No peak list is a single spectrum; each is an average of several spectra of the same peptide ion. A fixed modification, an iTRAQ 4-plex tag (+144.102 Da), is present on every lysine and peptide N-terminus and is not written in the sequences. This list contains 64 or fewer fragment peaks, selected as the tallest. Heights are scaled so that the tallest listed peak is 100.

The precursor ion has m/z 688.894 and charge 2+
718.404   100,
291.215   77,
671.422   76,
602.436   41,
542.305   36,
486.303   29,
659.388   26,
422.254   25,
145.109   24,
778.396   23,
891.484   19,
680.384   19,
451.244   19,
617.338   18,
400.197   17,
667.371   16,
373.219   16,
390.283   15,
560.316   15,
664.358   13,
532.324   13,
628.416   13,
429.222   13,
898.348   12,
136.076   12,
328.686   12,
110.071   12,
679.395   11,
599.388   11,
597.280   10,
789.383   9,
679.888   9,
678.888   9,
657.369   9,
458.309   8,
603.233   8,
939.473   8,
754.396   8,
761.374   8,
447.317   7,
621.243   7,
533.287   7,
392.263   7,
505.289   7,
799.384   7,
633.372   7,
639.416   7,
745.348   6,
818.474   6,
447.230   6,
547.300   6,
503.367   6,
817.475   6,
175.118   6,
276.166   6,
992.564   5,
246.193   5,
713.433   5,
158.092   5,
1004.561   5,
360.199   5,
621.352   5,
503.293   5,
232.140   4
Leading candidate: VELLNNQMK [99%]
Modifications: only the fixed ones
Elemental formula: C54[13C]6H105N15[15N]2O17S
Calculated monoisotopic mass: 1375.7737 Da
Intensity explained: 31%
Order not fixed by the main ion series: V1-E2, N6-Q7
Assigned peaks: {"y1": 291.22, "b3": 486.30, "y2": 422.25, "whole tag": 145.11, "y5": 778.40, "y6": 891.48, "p-NH3++": 680.38, "b2": 373.22, "y4": 664.36, "b4": 599.39, "p-H2O++": 679.89, "a3": 458.31, "y5-NH3": 761.37, "y3-NH3": 533.29, "b5": 713.43, "y7": 1004.56}

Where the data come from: The sample was obtained from Plasmodium falciparum. The data were collected using HCD fragmentation.